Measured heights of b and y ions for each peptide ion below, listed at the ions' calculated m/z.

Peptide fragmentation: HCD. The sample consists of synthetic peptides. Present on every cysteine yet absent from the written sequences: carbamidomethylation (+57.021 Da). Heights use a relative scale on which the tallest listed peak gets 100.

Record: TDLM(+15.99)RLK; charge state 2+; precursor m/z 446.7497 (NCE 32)
  147.113   27 y1
  217.082   96 b2
  260.197   7 y2
  282.170   1 y4++
  317.155   8 b5++
  330.166   11 b3
  338.712   100 y5++
  396.226   56 y6++
  416.298   30 y3
  563.333   66 y4
  633.302   21 b5
  676.417   90 y5
  746.387   11 b6
  791.444   47 y6

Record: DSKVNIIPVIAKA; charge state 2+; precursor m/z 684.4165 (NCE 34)
  203.066   5 b2
  218.150   65 y2
  289.187   48 y3
  331.161   35 b3
  402.271   27 y4
  430.230   66 b4
  434.250   17 b8++
  544.273   16 b5
  583.387   9 y11++
  598.392   100 y6
  626.903   11 y12++
  657.357   39 b6
  711.476   31 y7
  770.441   62 b7
  824.560   13 y8
  938.603   41 y9
  966.562   29 b9
  1037.672   21 y10

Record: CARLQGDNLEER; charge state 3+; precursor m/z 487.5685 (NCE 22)
  304.162   40 y2
  315.163   40 b5++
  401.187   40 b7++
  433.204   100 y3
  458.209   40 b8++
  514.751   40 b9++
  546.288   40 y4
  615.315   20 y10++
  660.331   40 y5
  832.380   20 y7

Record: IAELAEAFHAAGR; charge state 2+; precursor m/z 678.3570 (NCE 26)
  175.119   5 y1
  185.128   50 b2
  232.140   12 y2
  303.178   16 y3
  314.171   100 b3
  365.193   2 y7++
  374.215   29 y4
  427.255   20 b4
  429.714   6 y8++
  465.233   18 y9++
  498.292   13 b5
  511.274   42 y5
  521.775   42 y10++
  586.296   65 y11++
  621.815   56 y12++
  627.335   10 b6
  658.342   49 y6
  698.372   8 b7
  729.379   58 y7
  845.440   3 b8
  858.422   69 y8
  929.459   87 y9
  982.499   8 b9
  1042.543   28 y10
  1053.536   5 b10
  1124.573   4 b11
  1171.585   18 y11
  1181.595   1 b12
  1242.623   6 y12

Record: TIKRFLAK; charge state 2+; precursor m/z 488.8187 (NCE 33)
  147.113   57 y1
  215.139   11 b2
  218.150   33 y2
  250.171   1 b4++
  317.705   2 y5++
  331.234   3 y3
  380.247   3 b6++
  381.753   17 y6++
  415.766   5 b7++
  438.295   18 y7++
  478.302   5 y4
  499.335   12 b4
  634.404   35 y5
  646.404   12 b5
  759.488   28 b6
  762.498   100 y6
  830.525   45 b7
  875.583   6 y7

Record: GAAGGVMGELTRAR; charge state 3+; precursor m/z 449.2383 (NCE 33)
  129.066   24 b2
  175.119   9 y1
  200.103   6 b3
  246.156   2 y2
  257.124   1 b4
  308.698   5 y5++
  401.730   11 y7++
  467.250   43 y8++
  503.305   1 y4
  516.785   12 y9++
  545.295   34 y10++
  573.806   100 y11++
  609.325   74 y12++
  616.389   3 y5
  802.453   5 y7
  933.493   4 y8

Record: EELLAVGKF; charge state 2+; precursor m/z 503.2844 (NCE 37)
  166.086   67 y1
  259.092   93 b2
  294.181   47 y2
  351.203   100 y3
  372.177   15 b3
  374.242   5 y7++
  450.271   48 y4
  485.261   3 b4
  521.308   69 y5
  634.392   33 y6
  747.476   13 y7

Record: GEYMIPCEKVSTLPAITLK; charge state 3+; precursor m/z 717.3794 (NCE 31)
  147.113   8 y1
  187.071   12 b2
  260.197   4 y2
  321.713   4 y6++
  350.135   38 b3
  361.245   9 y3
  474.329   3 y4
  481.175   11 b4
  585.876   1 y11++
  594.259   3 b5
  642.419   25 y6
  730.413   6 y13++
  755.503   3 y7
  778.939   100 y14++
  835.482   21 y15++
  856.550   5 y8
  901.002   7 y16++
  943.582   14 y9
  982.533   7 y17++
  1042.651   7 y10
  1170.746   3 y11
  1299.788   2 y12
  1556.872   2 y14

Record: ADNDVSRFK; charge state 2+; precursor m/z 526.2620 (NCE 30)
  147.113   9 y1
  187.071   24 b2
  294.181   8 y2
  301.114   10 b3
  318.695   3 y5++
  376.208   8 y6++
  379.675   2 b7++
  416.141   35 b4
  433.230   100 y7++
  450.282   8 y3
  490.743   53 y8++
  515.210   3 b5
  537.314   66 y4
  636.383   56 y5
  751.410   41 y6
  758.343   8 b7
  865.453   35 y7
  905.411   8 b8
  980.480   6 y8

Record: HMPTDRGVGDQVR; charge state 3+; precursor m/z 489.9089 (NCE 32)
  175.119   5 y1
  269.107   23 b2
  402.246   8 y3
  443.746   8 y8++
  501.260   1 y9++
  551.784   1 y10++
  574.294   2 y5
  600.310   100 y11++
  665.830   24 y12++
  730.384   3 y7

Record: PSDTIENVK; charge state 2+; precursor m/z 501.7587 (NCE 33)
  147.113   41 y1
  185.092   24 b2
  246.181   10 y2
  300.119   14 b3
  360.224   19 y3
  401.167   11 b4
  489.267   23 y4
  514.251   6 b5
  602.351   12 y5
  643.293   8 b6
  703.398   29 y6
  757.336   6 b7
  818.425   40 y7
  905.457   100 y8